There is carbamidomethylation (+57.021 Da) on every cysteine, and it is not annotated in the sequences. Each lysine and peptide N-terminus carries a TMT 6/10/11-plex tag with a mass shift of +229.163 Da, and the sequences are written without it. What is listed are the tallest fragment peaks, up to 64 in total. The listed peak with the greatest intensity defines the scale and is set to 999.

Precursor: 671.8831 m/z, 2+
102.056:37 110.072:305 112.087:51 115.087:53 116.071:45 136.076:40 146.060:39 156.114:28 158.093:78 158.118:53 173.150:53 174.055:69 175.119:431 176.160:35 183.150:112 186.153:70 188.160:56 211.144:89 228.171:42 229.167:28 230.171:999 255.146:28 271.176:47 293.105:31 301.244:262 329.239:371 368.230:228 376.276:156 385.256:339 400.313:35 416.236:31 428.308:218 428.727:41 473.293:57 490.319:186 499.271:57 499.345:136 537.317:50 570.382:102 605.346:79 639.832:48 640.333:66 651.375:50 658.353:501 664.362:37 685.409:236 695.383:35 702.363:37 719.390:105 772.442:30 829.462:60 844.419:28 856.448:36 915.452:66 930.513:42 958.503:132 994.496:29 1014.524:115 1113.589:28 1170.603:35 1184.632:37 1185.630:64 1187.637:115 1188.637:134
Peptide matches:
* VVAADSGEPLR [0.99]
PTMs: only the fixed ones | Elemental formula: C55[13C]4H100N15[15N]O19 | Monoisotopic mass: 1341.7455 Da | Mass error: +4.6 ppm | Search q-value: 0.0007 | Species: Mus musculus | Observed mass: 1341.752 Da | Order not fixed by the main ion series: P9-L10
Ion assignments: 175.12: y1+ | 385.26: y3+ | 658.35: y6+ | 844.42: y8+ | 915.45: y9+ | 1014.52: y10+ | 329.24: b1+ | 428.31: b2+ | 499.35: b3+ | 570.38: b4+ | 685.41: b5+ | 772.44: b6+ | 829.46: b7+ | 958.50: b8+ | 158.09: y1-NH3+ | 271.18: y2-NH3+ | 368.23: y3-NH3+ | 301.24: a1+ | 400.31: a2+ | 930.51: a8+ | 183.15: internal PL-CO | 211.14: internal PL | 102.06: immonium E | 112.09: immonium R-NH3 | 230.17: intact tag

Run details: This sample is of Mus musculus origin. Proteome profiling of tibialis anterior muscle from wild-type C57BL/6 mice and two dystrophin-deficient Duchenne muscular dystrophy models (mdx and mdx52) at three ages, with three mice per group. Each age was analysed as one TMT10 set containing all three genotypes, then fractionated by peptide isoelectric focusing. The sample: strain: C57BL/6 background; material: tibialis anterior muscle; health: mixed: healthy and Duchenne muscular dystrophy models; time: 16 weeks of age; multiplexed genotypes: wild type, mdx, mdx52 (3 mice each); fraction: IEF fraction 35. The peptides come from proteins digested with trypsin. Data were collected with HCD fragmentation on Q Exactive.